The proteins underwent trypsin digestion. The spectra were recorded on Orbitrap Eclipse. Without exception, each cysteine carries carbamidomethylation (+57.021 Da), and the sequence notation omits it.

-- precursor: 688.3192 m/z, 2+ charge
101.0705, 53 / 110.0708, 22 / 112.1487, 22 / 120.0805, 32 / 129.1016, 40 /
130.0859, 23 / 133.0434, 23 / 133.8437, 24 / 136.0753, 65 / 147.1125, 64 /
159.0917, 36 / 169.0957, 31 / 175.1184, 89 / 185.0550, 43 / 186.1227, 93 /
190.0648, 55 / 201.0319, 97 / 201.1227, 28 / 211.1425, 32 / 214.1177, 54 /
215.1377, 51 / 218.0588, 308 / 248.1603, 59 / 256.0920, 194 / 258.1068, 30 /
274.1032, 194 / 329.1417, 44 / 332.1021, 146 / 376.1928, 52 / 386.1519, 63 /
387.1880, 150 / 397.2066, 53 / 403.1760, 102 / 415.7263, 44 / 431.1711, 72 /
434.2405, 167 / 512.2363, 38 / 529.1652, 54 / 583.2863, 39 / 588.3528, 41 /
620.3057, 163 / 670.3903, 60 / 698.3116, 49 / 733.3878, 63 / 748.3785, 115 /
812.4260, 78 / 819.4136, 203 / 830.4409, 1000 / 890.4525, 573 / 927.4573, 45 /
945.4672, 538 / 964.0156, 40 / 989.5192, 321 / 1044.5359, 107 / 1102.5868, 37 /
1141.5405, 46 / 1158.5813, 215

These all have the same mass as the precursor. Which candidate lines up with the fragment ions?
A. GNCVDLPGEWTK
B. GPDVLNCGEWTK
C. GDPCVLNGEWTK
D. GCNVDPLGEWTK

Answer: D
b and y ions matched in the spectrum: 10 for A, 4 for B, 4 for C and 13 for D.

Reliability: very high
Peak assignments:
| m/z | ion |
|---|---|
| 129.1016 | y1-H2O |
| 130.0859 | y1-NH3 |
| 133.0434 | imm C(cam) |
| 147.1125 | y1 |
| 159.0917 | imm W |
| 186.1227 | int. NV-CO |
| 190.0648 | a2 |
| 211.1425 | int. PL |
| 214.1177 | int. NV |
| 218.0588 | b2 |
| 248.1603 | y2 |
| 332.1021 | b3 |
| 397.2066 | int. PLGE |
| 403.1760 | a4 |
| 415.7263 | y7^2 |
| 431.1711 | b4 |
| 434.2405 | y3 |
| 583.2863 | int. PLGEW |
| 620.3057 | y5 |
| 733.3878 | y6 |
| 812.4260 | y7-H2O |
| 830.4409 | y7 |
| 927.4573 | y8-H2O |
| 945.4672 | y8 |
| 1044.5359 | y9 |
| 1158.5813 | y10 |
Probable co-eluting peptide: DSALVAACVLSNR, charge 2, m/z 688.35; its peaks: y1 175.1184, b3 274.1032, y3 376.1928, b4 387.1880, y6 748.3785, y7 819.4136, y8 890.4525, y9 989.5192